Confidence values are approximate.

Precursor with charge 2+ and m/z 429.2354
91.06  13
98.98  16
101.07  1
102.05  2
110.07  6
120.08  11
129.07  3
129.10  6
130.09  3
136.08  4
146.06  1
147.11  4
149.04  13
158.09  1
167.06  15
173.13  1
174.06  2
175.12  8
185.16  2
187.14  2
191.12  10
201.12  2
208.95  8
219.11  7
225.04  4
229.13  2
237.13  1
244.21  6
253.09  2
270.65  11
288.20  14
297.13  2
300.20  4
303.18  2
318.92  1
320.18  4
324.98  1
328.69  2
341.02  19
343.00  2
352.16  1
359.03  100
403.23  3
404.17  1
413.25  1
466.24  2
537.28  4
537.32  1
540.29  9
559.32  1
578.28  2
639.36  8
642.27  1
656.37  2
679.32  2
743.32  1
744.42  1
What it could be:
  AFVHDIR (99%)
Formula: C39H60N12O10
Theoretical neutral mass: 856.4555 Da
Precursor mass error: +0.8 ppm
Share of listed intensity explained: 26%
Bonds covered: 5 of 6
From protein: Serine-threonine kinase receptor-associated protein (EHI_118720, C4LYM0)
Annotation: [(175.12, "y1"), (288.20, "y2"), (403.23, "y3"), (540.29, "y4"), (270.65, "y4++"), (639.36, "y5"), (320.18, "y5++"), (219.11, "b2"), (158.09, "y1-NH3"), (191.12, "a2"), (352.16, "VHD internal"), (110.07, "H immonium"), (120.08, "F immonium")]

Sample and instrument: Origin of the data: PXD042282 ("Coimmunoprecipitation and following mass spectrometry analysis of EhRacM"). Species: Entamoeba histolytica HM-1:IMSS. The sample: strain: HM-1:IMSS; material: trophozoites; genotype: HA-EhRacM overexpression; treatment: DSP crosslinking; medium: BIS medium; extract: anti-HA co-immunoprecipitation eluate. The protease here was trypsin. The instrument used was Orbitrap Fusion Lumos.